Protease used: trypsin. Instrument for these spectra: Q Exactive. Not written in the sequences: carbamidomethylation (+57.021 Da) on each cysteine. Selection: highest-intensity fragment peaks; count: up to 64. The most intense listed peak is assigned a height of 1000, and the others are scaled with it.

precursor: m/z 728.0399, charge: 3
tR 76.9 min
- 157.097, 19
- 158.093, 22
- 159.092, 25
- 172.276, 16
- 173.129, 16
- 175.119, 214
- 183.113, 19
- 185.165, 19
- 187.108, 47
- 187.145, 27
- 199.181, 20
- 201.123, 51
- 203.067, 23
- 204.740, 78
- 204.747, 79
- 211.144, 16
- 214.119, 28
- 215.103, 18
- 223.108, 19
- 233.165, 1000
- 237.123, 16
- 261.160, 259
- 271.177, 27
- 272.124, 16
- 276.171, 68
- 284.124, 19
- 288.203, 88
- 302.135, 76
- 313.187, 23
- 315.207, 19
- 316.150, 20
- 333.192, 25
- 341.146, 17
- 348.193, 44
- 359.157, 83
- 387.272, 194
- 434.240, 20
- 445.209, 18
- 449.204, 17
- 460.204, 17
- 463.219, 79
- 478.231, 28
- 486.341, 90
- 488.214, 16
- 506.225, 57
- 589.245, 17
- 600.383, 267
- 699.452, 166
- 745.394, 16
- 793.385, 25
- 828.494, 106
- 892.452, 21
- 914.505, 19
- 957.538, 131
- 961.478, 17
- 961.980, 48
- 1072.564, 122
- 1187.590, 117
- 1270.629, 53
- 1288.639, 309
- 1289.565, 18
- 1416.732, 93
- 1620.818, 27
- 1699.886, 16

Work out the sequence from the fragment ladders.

Since the precursor at m/z 728.0399 has charge 3+, its neutral mass is 2181.098 Da.

y series read C-terminus first; origin at water plus a proton (19.018):
y1 175.119: +156.101 = R
y2 288.203: +113.084 = L/I
y3 387.272: +99.069 = V
y4 486.341: +99.069 = V
y5 600.383: +114.042 = N
y6 699.452: +99.069 = V
y7 828.494: +129.042 = E
y8 957.538: +129.044 = E
y9 1072.564: +115.026 = D
y10 1187.590: +115.026 = D
y11 1288.639: +101.049 = T
y12 1416.732: +128.093 = K
y14 1620.818: +204.086 = possibly F + G (order not shown)
Gap between the last y ion and the whole peptide (MH+): 561.29 = a stretch that the mass alone does not identify

Stepping through the b ions from the N-terminus, beginning from a proton (1.007):
b2 261.160: +260.153 = possibly F + L/I (order not shown)
b3 348.193: +87.033 = S
b4 463.219: +115.026 = D

Across the two ladders, b 463.219 to the complement of y 1620.818: 99.08 = V

These singly charged ions give only part of the sequence: [260.153 Da]SDV[204.086 Da]KTDDEEVNVVLR. Each L may be isoleucine.

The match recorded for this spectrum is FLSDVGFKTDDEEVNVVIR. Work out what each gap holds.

260.153: FL, 260.152 by calculation
204.086: GF, 204.090 by calculation
Total: 2181.095 Da calculated, 2181.098 Da from the precursor.

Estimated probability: 0.99
Explained peaks: 175.119 y1, 288.203 y2, 387.272 y3, 486.341 y4, 600.383 y5, 699.452 y6, 828.494 y7, 957.538 y8, 1072.564 y9, 1187.590 y10, 1288.639 y11, 1416.732 y12, 1620.818 y14, 961.478 y17(2+), 261.160 b2, 348.193 b3, 463.219 b4, 158.093 y1-NH3, 271.177 y2-NH3, 1270.629 y11-H2O, 445.209 b4-H2O, 233.165 a2, 157.097 int. VG, 173.129 int. LS-CO, 183.113 int. LS-H2O, 187.108 int. DV-CO, 201.123 int. LS, 203.067 int. SD, 214.119 int. VN, 215.103 int. DV, 272.124 int. DVG, 276.171 int. FK, 284.124 int. SDV-H2O, 302.135 int. SDV, 313.187 int. VNV, 316.150 int. LSD, 333.192 int. GFK, 359.157 int. SDVG, 434.240 int. GFKT, 460.204 int. KTDD